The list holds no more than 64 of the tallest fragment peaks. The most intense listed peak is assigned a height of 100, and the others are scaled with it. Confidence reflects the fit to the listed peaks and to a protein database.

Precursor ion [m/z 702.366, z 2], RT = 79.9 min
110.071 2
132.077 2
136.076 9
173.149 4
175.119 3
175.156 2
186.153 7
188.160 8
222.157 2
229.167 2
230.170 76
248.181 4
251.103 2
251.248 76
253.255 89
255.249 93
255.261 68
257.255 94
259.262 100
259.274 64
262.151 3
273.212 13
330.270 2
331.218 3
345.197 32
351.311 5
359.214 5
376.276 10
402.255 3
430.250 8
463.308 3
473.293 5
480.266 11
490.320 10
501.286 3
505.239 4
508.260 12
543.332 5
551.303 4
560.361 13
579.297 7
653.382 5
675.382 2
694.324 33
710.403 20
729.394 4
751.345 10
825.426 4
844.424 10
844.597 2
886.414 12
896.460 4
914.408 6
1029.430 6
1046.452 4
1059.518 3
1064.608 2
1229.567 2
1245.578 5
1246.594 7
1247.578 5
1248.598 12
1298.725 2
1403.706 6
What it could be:
#1 (+229.16)-DYADGYNK(+229.16), 0.99
Calculated monoisotopic mass: 1402.7134 Da; Share of listed intensity explained: 26%; From protein: Trypsin (MGAL_10B010590, A0A8B6E662); Location: 200-207; Protein's organism: Mytilus galloprovincialis
Labelled peaks:
* 136.076 = imm. Y
* 230.170 = whole tag
* 345.197 = b1
* 376.276 = y1
* 473.293 = y2-NH3
* 480.266 = a2
* 490.320 = y2
* 508.260 = b2
* 551.303 = a3
* 579.297 = b3
* 653.382 = y3
* 694.324 = b4
* 710.403 = y4
* 751.345 = b5
* 825.426 = y5
* 886.414 = a6
* 896.460 = y6
* 914.408 = b6
Further peaks fit a co-eluting peptide: (+229.16)-EAALDDPSK(+229.16) [z=2] - b2 430.250, y2 463.308, b3 501.286, y3 560.361, y4 675.382, b5 729.394, b6 844.424

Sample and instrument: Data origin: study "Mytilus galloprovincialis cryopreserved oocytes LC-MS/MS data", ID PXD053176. Species: Mytilus galloprovincialis. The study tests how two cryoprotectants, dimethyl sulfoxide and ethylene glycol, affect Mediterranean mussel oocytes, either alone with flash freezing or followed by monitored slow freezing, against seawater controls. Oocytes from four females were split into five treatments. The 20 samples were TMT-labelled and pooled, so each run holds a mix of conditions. Experimental condition: material: oocytes; multiplexed conditions: seawater control, DMSO 1.5 M, ethylene glycol 1.5 M, each cryoprotectant with flash freezing or monitored slow freezing; fraction: 2. The proteins underwent trypsin digestion. Data acquired on LTQ Orbitrap Elite.